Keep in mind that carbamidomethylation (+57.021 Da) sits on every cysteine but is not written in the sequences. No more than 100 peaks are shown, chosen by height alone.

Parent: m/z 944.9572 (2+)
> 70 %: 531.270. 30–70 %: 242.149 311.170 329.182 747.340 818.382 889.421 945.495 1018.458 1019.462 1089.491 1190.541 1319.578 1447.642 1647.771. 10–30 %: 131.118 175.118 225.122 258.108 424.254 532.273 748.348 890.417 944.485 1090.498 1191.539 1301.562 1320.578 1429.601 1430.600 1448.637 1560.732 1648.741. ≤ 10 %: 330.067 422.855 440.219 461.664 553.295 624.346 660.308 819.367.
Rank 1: LQSLQETAEAASEPMQR, 99%
Calculated mass: 1887.8996 Da
Mass error: +0.1 ppm
Share of listed intensity explained: 85%
Bond coverage: 13 of 16
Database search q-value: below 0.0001
From protein: YkuJ (BATR1942_04815, A0ABM5LVP1)
Protein positions: 11-27
Protein's organism: Bacillus atrophaeus
Measured neutral mass: 1887.900 Da
Order taken from the database: L1-Q2, P14-Q16
Peaks accounted for:
mz,ion
175.118,y(1)
225.122,b(2)-NH3
242.149,b(2)
258.108,int. QE
311.170,b(3)-H2O
329.182,b(3)
424.254,b(4)-H2O
531.270,y(4)
532.273,y(4) isotope
553.295,b(5)-NH3
660.308,y(5)
747.340,y(6)
748.348,y(6) isotope
818.382,y(7)
889.421,y(8)
890.417,y(8) isotope
1018.458,y(9)
1019.462,y(9) isotope
1089.491,y(10)
1090.498,y(10) isotope
1190.541,y(11)
1191.539,y(11) isotope
1301.562,y(12)-H2O
1319.578,y(12)
1320.578,y(12) isotope
1430.600,y(13)-NH3
1447.642,y(13)
1448.637,y(13) isotope
1560.732,y(14)
1647.771,y(15)

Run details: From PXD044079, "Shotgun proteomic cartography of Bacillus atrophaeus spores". Sample source (organism): Bacillus atrophaeus ATCC 9372. Shotgun proteomics was used to catalogue the proteome of Bacillus atrophaeus spores, a biological indicator used to test decontamination procedures. Four spore protein samples were analysed. Enzyme: trypsin. These spectra were measured on Q Exactive HF.